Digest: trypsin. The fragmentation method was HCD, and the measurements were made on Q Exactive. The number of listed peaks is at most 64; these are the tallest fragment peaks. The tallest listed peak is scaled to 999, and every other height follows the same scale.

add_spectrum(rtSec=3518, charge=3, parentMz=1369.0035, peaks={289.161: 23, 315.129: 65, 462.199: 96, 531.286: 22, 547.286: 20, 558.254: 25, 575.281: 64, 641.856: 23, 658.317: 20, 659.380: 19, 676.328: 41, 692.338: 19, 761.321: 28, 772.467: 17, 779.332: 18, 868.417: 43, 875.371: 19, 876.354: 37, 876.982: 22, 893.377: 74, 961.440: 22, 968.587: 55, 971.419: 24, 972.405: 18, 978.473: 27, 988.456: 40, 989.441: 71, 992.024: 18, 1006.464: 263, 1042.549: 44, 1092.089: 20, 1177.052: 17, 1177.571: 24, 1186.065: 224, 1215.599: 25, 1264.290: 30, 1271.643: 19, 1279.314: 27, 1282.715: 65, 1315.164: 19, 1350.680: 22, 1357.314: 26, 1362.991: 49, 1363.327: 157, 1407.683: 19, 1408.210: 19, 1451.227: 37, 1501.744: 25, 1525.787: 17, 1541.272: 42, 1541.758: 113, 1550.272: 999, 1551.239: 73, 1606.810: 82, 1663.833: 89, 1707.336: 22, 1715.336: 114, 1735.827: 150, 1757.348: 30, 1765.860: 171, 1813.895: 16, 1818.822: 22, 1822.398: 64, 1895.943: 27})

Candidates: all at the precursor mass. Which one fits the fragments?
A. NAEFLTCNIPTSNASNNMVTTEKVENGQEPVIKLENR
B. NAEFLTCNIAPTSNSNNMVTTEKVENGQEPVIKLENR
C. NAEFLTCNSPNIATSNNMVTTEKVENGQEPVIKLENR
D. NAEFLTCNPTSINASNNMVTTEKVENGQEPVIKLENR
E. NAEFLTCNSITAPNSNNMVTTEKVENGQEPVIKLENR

A.

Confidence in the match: secure
Peak labels:
y28++	1550.272
b9	1006.464
y32++	1765.860
p-NH3+++	1363.327
y31++	1715.336
y28-NH3++	1541.758
b4	462.199
y30++	1663.833
y29++	1606.810
b8	893.377
b9-NH3	989.441
y11	1282.715
b3	315.129
y33++	1822.398
b5	575.281
y8	968.587
p-H2O+++	1362.991
y18++	1042.549
y28-H2O++	1541.272
b6	676.328
b9-H2O	988.456
y26++	1451.227
b8-NH3	876.354
y32-NH3++	1757.348
y34+++	1264.290
b7-H2O	761.321
a9	978.473
y34++	1895.943
y27++	1501.744
b5-NH3	558.254
y2	289.161
y11++	641.856
y15++	876.982
y4	531.286
y24++	1350.680
y19++	1092.089
a5	547.286
b6-H2O	658.317
y23++	1315.164
y22++	1271.643
y5	659.380
b8-H2O	875.371
y17++	992.024
b7	779.332
y6	772.467
y13	1525.787
y33-NH3++	1813.895